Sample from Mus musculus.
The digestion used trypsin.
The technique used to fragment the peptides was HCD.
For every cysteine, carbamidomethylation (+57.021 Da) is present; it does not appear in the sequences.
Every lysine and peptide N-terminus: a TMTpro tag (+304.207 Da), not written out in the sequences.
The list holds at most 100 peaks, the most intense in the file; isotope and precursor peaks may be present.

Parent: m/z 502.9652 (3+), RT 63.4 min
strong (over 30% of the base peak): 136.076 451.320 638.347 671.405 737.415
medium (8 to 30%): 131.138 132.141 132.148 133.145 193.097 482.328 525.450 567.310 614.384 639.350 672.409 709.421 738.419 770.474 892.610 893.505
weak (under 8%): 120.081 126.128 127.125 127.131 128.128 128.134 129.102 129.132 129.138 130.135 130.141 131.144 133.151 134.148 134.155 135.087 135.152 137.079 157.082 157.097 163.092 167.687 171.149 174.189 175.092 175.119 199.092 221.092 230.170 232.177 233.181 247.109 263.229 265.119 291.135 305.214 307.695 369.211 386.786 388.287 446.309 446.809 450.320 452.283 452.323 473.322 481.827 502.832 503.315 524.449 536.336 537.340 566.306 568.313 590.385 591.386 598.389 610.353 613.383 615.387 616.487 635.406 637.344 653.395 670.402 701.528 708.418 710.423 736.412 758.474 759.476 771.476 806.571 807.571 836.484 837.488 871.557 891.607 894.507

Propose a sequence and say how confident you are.
FDAVVGYK
ID confidence: very high
Lower-ranked matches: -

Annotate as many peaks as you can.
b4+ = 737.415 | b3+ = 638.347 | y3+ = 671.405 | y1+ = 451.320 | imm Y = 136.076 | y2+ = 614.384 | b2+ = 567.310 | int. GY-CO = 193.097 | y4+ = 770.474 | tag reporter = 132.141 | b4+ isotope = 738.419 | b6+ = 893.505 | tag reporter = 132.148 | tag reporter = 133.145 | a4+ = 709.421 | y3+ isotope = 672.409 | b3+ isotope = 639.350 | tag reporter = 131.138 | tag reporter = 131.144 | tag reporter = 135.152 | b5+ = 836.484 | y2++ = 307.695 | tag reporter = 129.132 | tag reporter = 130.135 | tag reporter = 130.141 | tag reporter = 127.131 | tag reporter = 128.134 | tag reporter = 128.128 | tag reporter = 127.125 | tag reporter = 133.151 | y1+ isotope = 452.323 | whole tag = 305.214 | tag reporter = 129.138 | tag reporter = 134.148 | tag reporter = 134.155 | b1+ = 452.283 | y2+ isotope = 615.387 | a3+ = 610.353 | int. VG = 157.097 | tag reporter = 126.128 | b6+ isotope = 894.507 | a4+ isotope = 710.423 | y4+ isotope = 771.476 | b2+ isotope = 568.313 | imm F = 120.081 | int. VG-CO = 129.102 | imm Y isotope = 137.079 | b5+ isotope = 837.488 | int. GY = 221.092 | y3-H2O+ = 653.395

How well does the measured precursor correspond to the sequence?
m/z (calc) = 502.9652; error = -0.1 ppm.